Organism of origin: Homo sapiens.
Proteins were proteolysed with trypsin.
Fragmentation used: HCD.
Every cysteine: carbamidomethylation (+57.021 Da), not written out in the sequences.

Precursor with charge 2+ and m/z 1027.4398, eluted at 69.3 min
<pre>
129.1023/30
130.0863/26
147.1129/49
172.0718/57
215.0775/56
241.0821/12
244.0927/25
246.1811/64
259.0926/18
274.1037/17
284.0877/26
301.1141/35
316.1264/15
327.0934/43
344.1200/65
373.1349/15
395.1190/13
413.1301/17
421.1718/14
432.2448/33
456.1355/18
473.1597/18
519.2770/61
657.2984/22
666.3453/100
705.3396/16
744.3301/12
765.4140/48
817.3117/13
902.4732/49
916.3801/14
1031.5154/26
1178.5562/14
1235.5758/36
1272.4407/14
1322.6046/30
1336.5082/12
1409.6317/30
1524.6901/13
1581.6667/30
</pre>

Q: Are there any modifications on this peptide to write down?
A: Yes, specifically carbamylation on the N-terminus.

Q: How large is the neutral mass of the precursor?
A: M = (m/z − 1.00728) × 2 = 2052.865 Da.

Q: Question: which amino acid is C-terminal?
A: Lysine (K)

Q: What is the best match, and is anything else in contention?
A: [Carbamyl]-GNEEGDSSGFEHVFSGEVK
Estimated confidence: 0.99

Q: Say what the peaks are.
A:
  147.1129 y1+
  246.1811 y2+
  432.2448 y4+
  519.2770 y5+
  666.3453 y6+
  765.4140 y7+
  902.4732 y8+
  1031.5154 y9+
  705.3396 y13++
  1524.6901 y14+
  215.0775 b2+
  344.1200 b3+
  473.1597 b4+
  129.1023 y1-H2O+
  130.0863 y1-NH3+
  327.0934 b3-NH3+
  456.1355 b4-NH3+
  1272.4407 b12-NH3+
  316.1264 a3+
  241.0821 int. EE-H2O
  244.0927 int. NE
  259.0926 int. EE
  274.1037 int. SGE
  373.1349 int. NEE
  421.1718 int. SGFE

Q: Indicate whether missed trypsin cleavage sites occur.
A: It has none.

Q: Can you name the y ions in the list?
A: y1, y2, y4, y5, y6, y7, y8, y9, y13 and y14.

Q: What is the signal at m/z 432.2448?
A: m/z 432.2448 is identified as y4+, representing the last 4 residues (GEVK), charge 1+.

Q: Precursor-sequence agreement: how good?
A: With a calculated m/z of 1027.4403, the error comes to -0.5 ppm.